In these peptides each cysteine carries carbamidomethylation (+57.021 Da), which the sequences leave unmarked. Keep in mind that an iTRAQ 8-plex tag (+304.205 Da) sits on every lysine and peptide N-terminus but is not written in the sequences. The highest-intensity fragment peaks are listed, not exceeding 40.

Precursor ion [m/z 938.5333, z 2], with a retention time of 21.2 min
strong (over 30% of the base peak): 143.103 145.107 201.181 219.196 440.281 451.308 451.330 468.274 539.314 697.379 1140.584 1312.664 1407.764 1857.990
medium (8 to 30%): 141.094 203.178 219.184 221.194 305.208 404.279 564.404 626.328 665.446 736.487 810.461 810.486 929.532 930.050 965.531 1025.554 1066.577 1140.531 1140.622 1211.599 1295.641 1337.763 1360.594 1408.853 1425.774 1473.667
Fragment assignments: 564.404 is y2+ +IK | 665.446 is y3+ +T | 736.487 is y4+ +A | 1337.763 is y10+ | 468.274 is b1+ +Y | 539.314 is b2+ +A | 697.379 is b4+ +SA | 810.461 is b5+ +L | 1025.554 is b7+ +TN | 1140.584 is b8+ +D | 1211.599 is b9+ +A | 1312.664 is b10+ +T | 1425.774 is b11+ +I | 1295.641 is b10-NH3+ | 1407.764 is b11-H2O+ | 440.281 is a1+ | 929.532 is prec-H2O++
Peptide call: YASALTNDATIK
ID confidence: 99%
Other contenders: none in contention
Modified residues: only the fixed ones
Molecular formula: C69[13C]14H138N20[15N]2O26
Monoisotopic mass: 1875.0563 Da
Precursor error: -2.3 ppm
Explained intensity: 43%
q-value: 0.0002
Order taken from the database: S3-A4, T6-N7

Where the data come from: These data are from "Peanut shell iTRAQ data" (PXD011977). Source organism: Arachis hypogaea. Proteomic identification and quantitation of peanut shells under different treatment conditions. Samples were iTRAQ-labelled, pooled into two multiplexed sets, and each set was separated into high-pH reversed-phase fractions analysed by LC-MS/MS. Protease used: trypsin. These spectra were measured on TripleTOF 5600.